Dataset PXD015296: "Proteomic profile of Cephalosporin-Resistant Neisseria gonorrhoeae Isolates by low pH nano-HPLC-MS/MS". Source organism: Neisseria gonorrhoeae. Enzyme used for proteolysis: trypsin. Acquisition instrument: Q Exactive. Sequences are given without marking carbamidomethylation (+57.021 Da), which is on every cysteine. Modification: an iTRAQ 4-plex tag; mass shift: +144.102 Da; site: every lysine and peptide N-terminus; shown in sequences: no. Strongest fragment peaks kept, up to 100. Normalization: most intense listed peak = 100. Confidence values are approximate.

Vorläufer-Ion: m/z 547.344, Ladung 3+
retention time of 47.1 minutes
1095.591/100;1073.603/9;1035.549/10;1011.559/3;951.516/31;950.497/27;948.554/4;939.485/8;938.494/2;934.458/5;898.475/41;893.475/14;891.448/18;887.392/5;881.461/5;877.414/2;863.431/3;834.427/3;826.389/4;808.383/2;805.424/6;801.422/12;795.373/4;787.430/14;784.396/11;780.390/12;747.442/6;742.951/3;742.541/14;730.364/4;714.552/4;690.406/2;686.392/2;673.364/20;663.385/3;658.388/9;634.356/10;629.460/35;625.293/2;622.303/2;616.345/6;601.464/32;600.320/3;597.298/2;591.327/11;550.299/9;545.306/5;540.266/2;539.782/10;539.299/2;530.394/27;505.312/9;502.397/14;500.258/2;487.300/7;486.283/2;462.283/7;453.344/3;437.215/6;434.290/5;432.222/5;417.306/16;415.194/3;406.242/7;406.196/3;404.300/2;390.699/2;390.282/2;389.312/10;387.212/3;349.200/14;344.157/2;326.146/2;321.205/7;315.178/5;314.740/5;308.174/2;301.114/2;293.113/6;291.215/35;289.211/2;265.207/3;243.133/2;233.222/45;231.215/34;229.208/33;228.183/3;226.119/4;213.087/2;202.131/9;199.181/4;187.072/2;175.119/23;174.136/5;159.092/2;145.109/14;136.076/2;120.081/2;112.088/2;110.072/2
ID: KLVLPQGENVVR, probability 0.99
Chemical formula: C68[13C]6H130N20[15N]2O19 | Calculated monoisotopic mass: 1639.0025 Da | Precursor neutral mass: 1639.010 Da | Stretches of unproven order: N9-V11
Peaks accounted for: R-NH3 immonium 112.088; tag ion 145.109; y1 175.119; internal GEN 301.114; a1 389.312; b1 417.306; y4 487.300; a2 502.397; b2 530.394; a3 601.464; y5 616.345; internal PQGENV 625.293; b3 629.460; y6 673.364; a4 714.552; b4 742.541; y7-NH3 784.396; y7 801.422; y8 898.475; y9 1011.559
Probably co-isolated: GFIEVDK [z=2] - y1 291.215; b2 349.200; y2 406.242; b3 462.283; y3 505.312; b4 591.327; y4 634.356; y5 747.442; b6 805.424